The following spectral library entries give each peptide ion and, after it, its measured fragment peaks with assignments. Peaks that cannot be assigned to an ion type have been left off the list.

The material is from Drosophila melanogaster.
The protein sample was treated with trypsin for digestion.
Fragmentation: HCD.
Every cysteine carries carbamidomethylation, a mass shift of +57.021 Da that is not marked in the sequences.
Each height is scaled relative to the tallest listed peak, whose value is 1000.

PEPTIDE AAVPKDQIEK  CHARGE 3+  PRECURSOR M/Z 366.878
> 102.056[58] imm. E
> 115.087[729] a2
> 129.103[1000] y1-H2O
> 130.087[296] y1-NH3
> 143.082[506] b2
> 143.119[508] internal AV-CO
> 147.113[438] y1
> 169.134[72] internal VP-CO
> 171.113[147] internal AV
> 197.129[182] internal VP
> 226.156[211] internal PK
> 242.151[69] b3
> 244.093[120] internal DQ
> 258.146[174] y2-H2O
> 276.156[135] y2
> 341.183[82] internal PKD
> 357.177[81] internal DQI
> 389.240[50] y3
> 429.242[793] y7++
> 469.243[102] internal PKDQ
> 478.777[57] y8++
> 485.274[44] internal KDQI
> 486.222[45] internal DQIE
> 500.275[64] y4-NH3
> 517.303[119] y4
> 554.333[57] a6
> 582.326[144] b6
> 614.318[53] y5-H2O
> 632.330[578] y5
> 711.372[130] internal PKDQIE
> 760.423[598] y6
> 857.476[476] y7
How sure: near certain

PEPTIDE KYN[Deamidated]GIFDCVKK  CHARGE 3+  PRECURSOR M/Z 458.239
> 120.082[1000] imm. F
> 129.103[712] y1-H2O
> 130.087[136] y1-NH3
> 133.044[55] imm. C(cam)
> 136.076[220] imm. Y
> 147.113[196] y1
> 228.171[49] internal VK
> 257.198[48] y2-H2O
> 263.104[61] internal FD
> 267.659[50] y4++
> 275.209[167] y2
> 276.067[51] internal DC
> 286.141[58] internal N[Deamidated]GI
> 336.121[42] internal YN[Deamidated]G
> 374.279[70] y3
> 389.183[79] b3-H2O
> 398.706[84] y6++
> 407.192[42] b3
> 423.135[80] internal FDC
> 446.207[57] b4-H2O
> 447.188[69] b4-NH3
> 464.216[176] b4
> 534.310[200] y4
> 549.307[77] a5
> 560.274[78] b5-NH3
> 577.301[272] b5
> 649.337[405] y5
> 796.406[364] y6
> 966.509[41] y8
> 1081.542[58] y9
How sure: near certain